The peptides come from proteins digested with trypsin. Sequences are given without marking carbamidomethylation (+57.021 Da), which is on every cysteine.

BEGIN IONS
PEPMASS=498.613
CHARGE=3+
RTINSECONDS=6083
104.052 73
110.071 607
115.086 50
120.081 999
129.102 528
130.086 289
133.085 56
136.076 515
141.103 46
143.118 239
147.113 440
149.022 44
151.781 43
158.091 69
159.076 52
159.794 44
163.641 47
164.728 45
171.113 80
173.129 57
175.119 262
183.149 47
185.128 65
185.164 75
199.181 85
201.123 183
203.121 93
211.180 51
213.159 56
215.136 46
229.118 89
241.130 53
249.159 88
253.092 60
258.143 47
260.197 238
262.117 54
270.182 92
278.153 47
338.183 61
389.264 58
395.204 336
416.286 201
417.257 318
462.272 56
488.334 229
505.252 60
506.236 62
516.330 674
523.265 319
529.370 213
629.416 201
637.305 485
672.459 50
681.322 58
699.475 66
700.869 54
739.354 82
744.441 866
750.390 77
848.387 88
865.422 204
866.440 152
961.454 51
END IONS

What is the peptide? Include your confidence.
RFLVLDLNQGYR - 99%

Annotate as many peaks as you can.
120.081 immonium F | 136.076 immonium Y | 158.091 y1-NH3 | 175.119 y1 | 185.164 int LV-CO | 201.123 int LD-CO | 213.159 int LV | 229.118 int LD | 338.183 y2 | 389.264 a3 | 395.204 y3 | 417.257 b3 | 488.334 a4 | 505.252 y4-H2O | 506.236 y4-NH3 | 516.330 b4 | 523.265 y4 | 629.416 b5 | 637.305 y5 | 744.441 b6 | 750.390 y6 | 848.387 y7-NH3 | 865.422 y7

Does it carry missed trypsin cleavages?
1, located after R1.

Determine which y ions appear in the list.
y1, y2, y3, y4, y5, y6 and y7.